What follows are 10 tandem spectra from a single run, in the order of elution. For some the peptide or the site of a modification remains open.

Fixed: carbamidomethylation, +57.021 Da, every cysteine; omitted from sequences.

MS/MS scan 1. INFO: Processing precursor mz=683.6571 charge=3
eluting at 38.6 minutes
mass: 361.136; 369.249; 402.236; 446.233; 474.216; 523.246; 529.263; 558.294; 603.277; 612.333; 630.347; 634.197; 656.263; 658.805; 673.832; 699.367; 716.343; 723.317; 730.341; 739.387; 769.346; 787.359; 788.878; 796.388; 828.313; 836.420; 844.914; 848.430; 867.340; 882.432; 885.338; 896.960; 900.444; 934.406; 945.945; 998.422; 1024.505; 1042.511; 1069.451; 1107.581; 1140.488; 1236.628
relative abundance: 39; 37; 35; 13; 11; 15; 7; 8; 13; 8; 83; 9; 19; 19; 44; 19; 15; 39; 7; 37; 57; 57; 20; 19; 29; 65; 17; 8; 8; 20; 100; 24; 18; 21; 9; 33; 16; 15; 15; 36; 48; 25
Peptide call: SASDILQESAIHS(+79.97)PGTVEK [0.98]
Precursor mass error: +1.5 ppm
Specificity: one end was not made by the enzyme
Annotated peaks: b4+ (361.136) | b5+ (474.216) | y11++ (603.277) | y6-H2O+ (612.333) | y6+ (630.347) | y12-H2O++ (658.805) | y7-H3PO4+ (699.367) | y13-NH3++ (723.317) | y14-H3PO4++ (739.387) | b15++ (787.359) | b16-H3PO4++ (788.878) | y8-H3PO4+ (836.420) | y15++ (844.914) | y17-H3PO4++ (896.960) | y8+ (934.406) | y17++ (945.945) | y11-H3PO4+ (1107.581) | y12-H3PO4+ (1236.628)

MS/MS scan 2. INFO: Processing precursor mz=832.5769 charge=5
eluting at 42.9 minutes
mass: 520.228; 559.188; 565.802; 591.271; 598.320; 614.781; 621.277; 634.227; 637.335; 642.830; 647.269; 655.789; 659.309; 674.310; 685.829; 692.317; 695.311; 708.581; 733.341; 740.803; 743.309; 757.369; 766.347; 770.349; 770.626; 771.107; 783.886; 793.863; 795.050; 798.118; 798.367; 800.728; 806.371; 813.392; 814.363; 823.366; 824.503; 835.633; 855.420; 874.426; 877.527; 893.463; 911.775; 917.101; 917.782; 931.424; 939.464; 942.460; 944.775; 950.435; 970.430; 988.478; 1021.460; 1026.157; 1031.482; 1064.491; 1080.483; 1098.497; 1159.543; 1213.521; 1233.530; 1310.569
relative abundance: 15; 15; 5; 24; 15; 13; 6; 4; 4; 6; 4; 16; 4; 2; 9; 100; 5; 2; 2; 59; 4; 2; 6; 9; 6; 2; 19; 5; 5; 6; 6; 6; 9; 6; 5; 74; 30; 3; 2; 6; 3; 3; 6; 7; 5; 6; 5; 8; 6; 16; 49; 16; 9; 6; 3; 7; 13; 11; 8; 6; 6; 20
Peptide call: KPSGLN(+0.98)GEASKSQEMVHLVNKES(+79.97)SETPDQFMTADETR [0.90]
Precursor mass error: -1.9 ppm
Annotated peaks: y4+ (520.228) | y5+ (591.271) | b6+ (598.320) | b7-H2O+ (637.335) | y11-NH3++ (647.269) | y11++ (655.789) | y6-H2O+ (674.310) | y6+ (692.317) | y14++ (814.363) | y7+ (823.366) | b9+ (855.420) | b18-NH3++ (939.464) | b10+ (942.460) | b26+++ (950.435) | y8+ (970.430) | y9-H2O+ (1080.483) | y9+ (1098.497) | y10+ (1213.521) | y11+ (1310.569)

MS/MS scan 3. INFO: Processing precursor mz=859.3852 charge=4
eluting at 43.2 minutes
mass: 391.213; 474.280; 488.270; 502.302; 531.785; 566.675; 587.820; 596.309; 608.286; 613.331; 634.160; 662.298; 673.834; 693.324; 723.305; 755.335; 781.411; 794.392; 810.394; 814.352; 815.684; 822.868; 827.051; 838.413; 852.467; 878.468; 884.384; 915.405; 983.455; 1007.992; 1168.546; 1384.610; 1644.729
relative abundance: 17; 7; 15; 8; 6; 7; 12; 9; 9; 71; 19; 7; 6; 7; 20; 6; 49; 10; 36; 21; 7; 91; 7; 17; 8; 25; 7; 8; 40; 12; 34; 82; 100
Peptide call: KADVQAPVS(+79.97)PSETSQANPYSEGQFLDEHHSV [0.85]
Precursor mass error: +0.5 ppm
Specificity: one end was not made by the enzyme
Annotated peaks: b10-H3PO4++ (488.270) | b11-H3PO4++ (531.785) | b6-NH3+ (596.309) | y5+ (608.286) | b6+ (613.331) | y6+ (723.305) | y14-NH3++ (814.352) | y14++ (822.868) | b9-H3PO4+ (878.468) | y16++ (915.405) | y8+ (983.455) | y10+ (1168.546) | y12+ (1384.610) | y14+ (1644.729)

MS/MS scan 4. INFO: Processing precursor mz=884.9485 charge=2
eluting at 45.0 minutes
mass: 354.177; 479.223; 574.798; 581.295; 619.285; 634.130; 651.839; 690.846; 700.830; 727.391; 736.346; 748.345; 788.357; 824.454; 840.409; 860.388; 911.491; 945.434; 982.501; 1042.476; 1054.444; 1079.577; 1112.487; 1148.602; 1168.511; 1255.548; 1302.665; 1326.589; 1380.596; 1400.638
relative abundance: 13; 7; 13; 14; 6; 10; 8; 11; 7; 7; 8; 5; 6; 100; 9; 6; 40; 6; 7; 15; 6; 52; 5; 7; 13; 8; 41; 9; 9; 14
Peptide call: AILAPGS(+79.97)PASPPGSLEPK [0.90]
Precursor mass error: +0.9 ppm
Specificity: one end was not made by the enzyme
Annotated peaks: y12-H3PO4++ (574.798) | internal-PPGSLE (581.295) | y14-H3PO4++ (651.839) | y14++ (700.830) | y7+ (727.391) | y15++ (736.346) | y8+ (824.454) | b9-H2O+ (840.409) | y9+ (911.491) | b10+ (945.434) | y10+ (982.501) | y11+ (1079.577) | y12-H3PO4+ (1148.602) | y14-H3PO4+ (1302.665) | y14+ (1400.638)

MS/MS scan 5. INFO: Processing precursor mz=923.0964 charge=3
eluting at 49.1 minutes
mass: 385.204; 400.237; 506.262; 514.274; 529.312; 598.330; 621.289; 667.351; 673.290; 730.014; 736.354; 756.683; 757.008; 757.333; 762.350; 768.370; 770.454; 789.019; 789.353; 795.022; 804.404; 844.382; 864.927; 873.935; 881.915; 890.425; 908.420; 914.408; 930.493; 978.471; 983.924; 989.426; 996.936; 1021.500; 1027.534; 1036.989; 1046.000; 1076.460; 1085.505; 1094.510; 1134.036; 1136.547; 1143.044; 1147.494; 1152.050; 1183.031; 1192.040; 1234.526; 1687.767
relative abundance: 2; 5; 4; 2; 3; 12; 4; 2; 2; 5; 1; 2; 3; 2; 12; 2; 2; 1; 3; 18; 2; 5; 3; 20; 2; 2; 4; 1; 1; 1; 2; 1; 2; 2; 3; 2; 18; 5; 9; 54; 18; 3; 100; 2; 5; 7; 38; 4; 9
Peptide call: STPVPPPVDDTWLQSASSHS(+79.97)PTPQR [0.90] or STPVPPPVDDTWLQSASS(+79.97)HSPTPQR [0.05]
The peaks do not settle the modification site.
Precursor mass error: +0.8 ppm
Specificity: one end was not made by the enzyme
Annotated peaks for the leading candidate: b4+ (385.204) | y3+ (400.237) | internal-PPPVD (506.262) | y5+ (598.330) | internal-PPPVDD (621.289) | y6-H3PO4+ (667.351) | y12-NH3++ (673.290) | y7-H3PO4+ (804.404) | y15++ (881.915) | precursor-H3PO4+++ (890.425) | y9-H3PO4+ (978.471) | y8+ (989.426) | y17++ (996.936) | y19-H3PO4++ (1046.000) | y9+ (1076.460) | y20-H3PO4++ (1094.510) | y11-H3PO4+ (1136.547) | y21-H3PO4++ (1143.044) | y10+ (1147.494) | y21-H2O++ (1183.031) | y21++ (1192.040) | y11+ (1234.526)

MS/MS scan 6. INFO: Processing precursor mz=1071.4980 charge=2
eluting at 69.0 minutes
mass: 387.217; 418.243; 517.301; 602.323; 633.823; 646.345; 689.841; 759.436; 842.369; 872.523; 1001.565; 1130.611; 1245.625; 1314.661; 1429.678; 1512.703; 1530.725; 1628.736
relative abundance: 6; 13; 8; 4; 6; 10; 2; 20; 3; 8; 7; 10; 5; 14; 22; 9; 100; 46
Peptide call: SVDLVTDS(+79.97)DEEILEVATAR [0.99]
Precursor mass error: +1.8 ppm
Specificity: one end was not made by the enzyme
Annotated peaks: y4+ (418.243) | y5+ (517.301) | y6+ (646.345) | y7+ (759.436) | y8+ (872.523) | y9+ (1001.565) | y10+ (1130.611) | y11+ (1245.625) | y12-H3PO4+ (1314.661) | y13-H3PO4+ (1429.678) | y14-H3PO4+ (1530.725) | y14+ (1628.736)

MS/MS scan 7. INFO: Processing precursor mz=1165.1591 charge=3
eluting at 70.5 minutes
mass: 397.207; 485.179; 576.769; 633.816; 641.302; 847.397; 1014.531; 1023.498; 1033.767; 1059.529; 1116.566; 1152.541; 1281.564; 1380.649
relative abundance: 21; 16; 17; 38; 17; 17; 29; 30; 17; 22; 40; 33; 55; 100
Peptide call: KAPEPEEEIEEVEES(+79.97)EDEGEDPALDSLSQAI [0.35] or KAPEPEEEIEEVEESEDEGEDPALDSLS(+79.97)QAI [0.10] or KAPEPEEEIEEVEESEDEGEDPALDS(+79.97)LSQAI [0.10]
The peaks do not settle the modification site.
Annotated peaks for the leading candidate: internal-DPAL (397.207) | b10++ (576.769) | b11++ (641.302) | y10+ (1014.531) | b9+ (1023.498) | b10+ (1152.541) | b11+ (1281.564) | b12+ (1380.649)

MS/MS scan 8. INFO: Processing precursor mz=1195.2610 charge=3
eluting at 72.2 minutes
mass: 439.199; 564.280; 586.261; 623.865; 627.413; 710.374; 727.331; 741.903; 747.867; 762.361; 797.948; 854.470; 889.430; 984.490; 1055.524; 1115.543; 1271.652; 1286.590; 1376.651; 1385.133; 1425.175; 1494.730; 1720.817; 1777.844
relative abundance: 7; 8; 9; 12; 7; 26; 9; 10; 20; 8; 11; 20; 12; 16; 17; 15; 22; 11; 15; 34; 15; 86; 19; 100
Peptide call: KMHLAEPGPQS(+79.97)LPLLLGPEPNDLASGLYASVCK with an M+1 precursor [0.90]
Annotated peaks: y5+ (564.280) | b6+ (710.374) | y6+ (727.331) | y14++ (747.867) | b15-H3PO4++ (797.948) | b16-H3PO4++ (854.470) | y17++ (889.430) | y9+ (984.490) | y10+ (1055.524) | b12-H3PO4+ (1271.652) | y14+ (1494.730) | y16+ (1720.817) | y17+ (1777.844)

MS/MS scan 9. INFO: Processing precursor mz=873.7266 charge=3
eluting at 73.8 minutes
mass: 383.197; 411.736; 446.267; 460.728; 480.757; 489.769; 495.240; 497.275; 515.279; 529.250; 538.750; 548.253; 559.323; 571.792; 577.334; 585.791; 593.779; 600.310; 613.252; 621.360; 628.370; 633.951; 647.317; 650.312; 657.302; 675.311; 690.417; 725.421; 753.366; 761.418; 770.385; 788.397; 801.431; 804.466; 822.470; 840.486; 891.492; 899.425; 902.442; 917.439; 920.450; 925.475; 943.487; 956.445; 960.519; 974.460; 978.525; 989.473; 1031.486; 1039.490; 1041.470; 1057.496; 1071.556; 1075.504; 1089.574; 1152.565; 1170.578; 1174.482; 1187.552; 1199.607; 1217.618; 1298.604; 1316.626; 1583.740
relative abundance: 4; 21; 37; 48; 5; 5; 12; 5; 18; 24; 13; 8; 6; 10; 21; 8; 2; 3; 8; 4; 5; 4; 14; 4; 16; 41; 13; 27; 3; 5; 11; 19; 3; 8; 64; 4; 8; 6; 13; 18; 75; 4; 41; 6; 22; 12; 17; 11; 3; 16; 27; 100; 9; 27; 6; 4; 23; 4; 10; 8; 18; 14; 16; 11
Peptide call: TPS(+79.97)PLVLEGTIEQSS(+79.97)PPLS(+79.97)PTTK [0.75] or T(+79.97)PSPLVLEGTIEQSS(+79.97)PPLS(+79.97)PTTK [0.15] or TPS(+79.97)PLVLEGTIEQS(+79.97)SPPLS(+79.97)PTTK [0.05]
The peaks do not settle the modification site.
Annotated peaks for the leading candidate: y8-H3PO4++ (411.736) | y8++ (460.728) | y9-H3PO4++ (495.240) | y5-H3PO4+ (515.279) | y10-H3PO4++ (538.750) | b6-H3PO4+ (577.334) | y6-H3PO4+ (628.370) | a6+ (647.317) | b6-H2O+ (657.302) | b6+ (675.311) | b7-H3PO4+ (690.417) | y7-H3PO4+ (725.421) | b7-H2O+ (770.385) | b7+ (788.397) | y8-H3PO4+ (822.470) | b8-H2O+ (899.425) | y8-H2O+ (902.442) | b8+ (917.439) | y8+ (920.450) | b9-H2O+ (956.445) | b9+ (974.460) | y9-H3PO4+ (989.473) | b10-H2O+ (1057.496) | b10+ (1075.504) | b11-H2O+ (1170.578) | y10+ (1174.482)

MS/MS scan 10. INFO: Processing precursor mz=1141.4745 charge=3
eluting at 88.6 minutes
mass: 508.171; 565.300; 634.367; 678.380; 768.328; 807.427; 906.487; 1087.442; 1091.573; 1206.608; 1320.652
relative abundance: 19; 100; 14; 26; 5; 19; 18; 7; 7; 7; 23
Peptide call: DYNDLFDGDDM(+15.99)S(+79.97)NAGDFLNDNAVEIPSFSK with an M+1 precursor [0.80] or DYNDLFDGDDM(+15.99)S(+79.97)N(+0.98)AGDFLNDNAVEIPSFSK [0.10]
Deamidation and a 13C precursor both add about 1 Da.
Annotated peaks for the leading candidate: b4+ (508.171) | y5+ (565.300) | y6+ (678.380) | b6+ (768.328) | y7+ (807.427) | y8+ (906.487) | y10+ (1091.573) | y11+ (1206.608) | y12+ (1320.652)

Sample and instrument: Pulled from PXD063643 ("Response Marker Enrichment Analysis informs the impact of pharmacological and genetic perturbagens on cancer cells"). The sample was obtained from Homo sapiens. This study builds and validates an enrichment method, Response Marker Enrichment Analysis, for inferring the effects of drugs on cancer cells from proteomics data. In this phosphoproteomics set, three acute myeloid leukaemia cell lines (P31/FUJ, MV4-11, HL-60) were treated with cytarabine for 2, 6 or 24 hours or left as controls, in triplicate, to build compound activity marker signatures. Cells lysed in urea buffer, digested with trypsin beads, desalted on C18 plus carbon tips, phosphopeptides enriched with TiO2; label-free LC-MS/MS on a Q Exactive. The sample: strain: HL-60; material: acute myeloid leukaemia cell line cells; health: acute myeloid leukaemia; treatment: cytarabine; dose: 2 µM; time: 2 h; extract: phosphopeptide enrichment (TiO2). Proteins were subjected to digestion with trypsin. The experiment used Q Exactive as its mass spectrometer.